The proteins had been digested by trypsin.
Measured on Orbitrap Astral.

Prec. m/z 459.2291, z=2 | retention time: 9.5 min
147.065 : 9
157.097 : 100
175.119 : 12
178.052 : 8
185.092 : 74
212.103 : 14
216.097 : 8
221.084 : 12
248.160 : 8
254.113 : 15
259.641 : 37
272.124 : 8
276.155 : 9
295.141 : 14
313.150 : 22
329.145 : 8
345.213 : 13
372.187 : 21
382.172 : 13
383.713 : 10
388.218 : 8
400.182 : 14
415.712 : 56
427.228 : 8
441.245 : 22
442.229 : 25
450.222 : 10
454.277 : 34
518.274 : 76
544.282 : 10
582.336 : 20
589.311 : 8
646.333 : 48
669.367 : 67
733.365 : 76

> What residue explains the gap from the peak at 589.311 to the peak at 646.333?
Subtraction gives 57.022, which matches the residue mass of glycine (G) (57.021).

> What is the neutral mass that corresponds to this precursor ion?
It is 916.444 Da, since (m/z − 1.00728) × 2 gives that value.

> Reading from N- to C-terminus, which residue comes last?
It is arginine (R).

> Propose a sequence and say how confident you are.
SPSGAPVM(ox)R
How sure: 99%
Runners-up: none in contention

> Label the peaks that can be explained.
{"157.10": "a2", "175.12": "y1", "185.09": "b2", "216.10": "internal SGA", "254.11": "b3-H2O", "259.64": "y4^2", "272.12": "b3", "313.15": "internal PSGA", "329.15": "b4", "372.19": "a5", "382.17": "b5-H2O", "383.71": "y8-CH4SO^2", "400.18": "b5", "415.71": "y8^2", "427.23": "parent-CH4SO^2", "450.22": "parent-H2O^2", "454.28": "y4-CH4SO", "518.27": "y4", "582.34": "y6-CH4SO", "589.31": "y5", "646.33": "y6", "669.37": "y7-CH4SO", "733.37": "y7"}